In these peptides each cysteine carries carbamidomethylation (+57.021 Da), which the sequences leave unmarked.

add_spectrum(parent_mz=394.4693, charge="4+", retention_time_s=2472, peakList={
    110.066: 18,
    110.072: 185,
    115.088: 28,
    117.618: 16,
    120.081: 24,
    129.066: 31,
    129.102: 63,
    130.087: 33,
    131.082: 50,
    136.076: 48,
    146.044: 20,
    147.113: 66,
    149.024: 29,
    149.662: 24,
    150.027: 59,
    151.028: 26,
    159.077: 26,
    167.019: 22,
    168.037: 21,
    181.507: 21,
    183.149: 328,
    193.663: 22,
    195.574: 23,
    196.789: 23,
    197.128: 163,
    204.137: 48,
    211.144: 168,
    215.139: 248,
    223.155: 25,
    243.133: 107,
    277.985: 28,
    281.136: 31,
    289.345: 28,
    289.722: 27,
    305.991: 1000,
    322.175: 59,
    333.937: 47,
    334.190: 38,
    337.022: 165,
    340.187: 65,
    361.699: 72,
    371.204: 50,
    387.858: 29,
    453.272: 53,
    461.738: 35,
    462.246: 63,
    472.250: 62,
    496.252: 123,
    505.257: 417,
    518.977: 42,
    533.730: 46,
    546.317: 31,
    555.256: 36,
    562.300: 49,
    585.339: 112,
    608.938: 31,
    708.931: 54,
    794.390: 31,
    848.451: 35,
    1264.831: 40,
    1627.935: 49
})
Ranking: {"Q(+0.98)IPIISAEHLTSHK": "99%"}
Modified residues: deamidation on Q1
Chemical formula: C70H115N19O22
Calculated mass: 1573.8464 Da
Bond coverage: 10 of 13
Protein match: Muscleblind-like protein 1 (MBNL1, Q9NR56)
Measured neutral mass: 1573.848 Da
Order not fixed by the main ion series: Q1-I2, A7-E8, S12-H13
Fragment matches:
505.257,y(9)^2
215.139,a(2)
110.072,H immonium
496.252,y(9)-18^2
585.339,y(5)
243.133,b(2)
361.699,y(6)^2
147.113,y(1)
340.187,b(3)
129.102,y(1)-18
472.250,y(4)
322.175,b(3)-18
453.272,b(4)
371.204,y(3)
333.937,y(12)^4
334.190,y(12)^4 M+1
461.738,y(8)^2
130.087,y(1)-17

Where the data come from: Organism: Homo sapiens. Note that fragmentation was by HCD.